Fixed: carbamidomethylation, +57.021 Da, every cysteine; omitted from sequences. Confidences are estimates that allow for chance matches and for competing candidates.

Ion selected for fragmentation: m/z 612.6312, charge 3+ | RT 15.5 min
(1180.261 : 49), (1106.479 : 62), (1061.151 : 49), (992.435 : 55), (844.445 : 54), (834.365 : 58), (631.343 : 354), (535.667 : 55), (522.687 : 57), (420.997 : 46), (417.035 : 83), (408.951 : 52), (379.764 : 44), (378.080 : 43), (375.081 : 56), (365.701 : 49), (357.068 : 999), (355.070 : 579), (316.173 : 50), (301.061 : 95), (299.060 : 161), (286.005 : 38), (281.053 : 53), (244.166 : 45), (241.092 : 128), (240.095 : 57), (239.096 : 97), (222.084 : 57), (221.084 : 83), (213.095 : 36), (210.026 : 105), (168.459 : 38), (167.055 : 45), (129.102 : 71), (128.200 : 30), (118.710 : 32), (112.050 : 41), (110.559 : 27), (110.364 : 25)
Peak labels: y6+ (631.34), y6++ (316.17), y8+ +NV (844.45), b8+ (834.37), b10+ +SA (992.44), b11+ +N (1106.48), y1-H2O+ (129.10)
Ranked matches:
* KAM[+15.9949]EAASESANVPSKGDK, 0.60

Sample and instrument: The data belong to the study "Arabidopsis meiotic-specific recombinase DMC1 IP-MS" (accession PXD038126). Taxon: Arabidopsis thaliana. Recorded for this sample: treatment: anti-FLAG immunoprecipitation. Enzymatic digestion was performed using trypsin. Which instrument and fragmentation? Orbitrap Fusion Lumos and HCD.